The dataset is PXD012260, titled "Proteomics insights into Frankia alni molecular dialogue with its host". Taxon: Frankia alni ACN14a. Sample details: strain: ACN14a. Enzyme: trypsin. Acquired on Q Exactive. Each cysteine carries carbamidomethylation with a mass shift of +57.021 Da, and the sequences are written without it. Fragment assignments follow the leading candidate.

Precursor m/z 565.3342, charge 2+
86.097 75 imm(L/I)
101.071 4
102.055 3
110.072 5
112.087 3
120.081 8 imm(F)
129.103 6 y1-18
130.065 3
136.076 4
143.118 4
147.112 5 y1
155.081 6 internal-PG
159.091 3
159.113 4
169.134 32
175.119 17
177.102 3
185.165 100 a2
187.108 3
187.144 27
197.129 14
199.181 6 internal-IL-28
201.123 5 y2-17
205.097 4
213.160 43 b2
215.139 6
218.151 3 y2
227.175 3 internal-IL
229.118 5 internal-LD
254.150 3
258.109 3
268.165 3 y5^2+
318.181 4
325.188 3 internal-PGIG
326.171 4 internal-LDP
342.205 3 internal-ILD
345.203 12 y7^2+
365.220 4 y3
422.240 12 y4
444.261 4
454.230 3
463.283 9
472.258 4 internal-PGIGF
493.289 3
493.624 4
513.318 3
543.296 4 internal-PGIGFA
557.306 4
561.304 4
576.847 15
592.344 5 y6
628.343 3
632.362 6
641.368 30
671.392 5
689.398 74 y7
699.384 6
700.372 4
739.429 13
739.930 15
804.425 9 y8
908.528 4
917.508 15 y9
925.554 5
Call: VILDPGIGFAK [99%]
PTMs: none | Formula: C54H88N12O14 | Calculated monoisotopic mass: 1128.6543 Da | Share of listed intensity explained: 59% | Cleavages seen: 9 of 10 | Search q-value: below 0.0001 | Taxon: Frankia alni | Order not fixed by the main ion series: V1-I2
Likely co-fragmented peptide: GFLLAAPVADR, 2+, precursor 565.32. Ions: 175.119 is y1, 205.097 is b2, 318.181 is b3, 557.306 is y5, 628.343 is y6, 699.384 is y7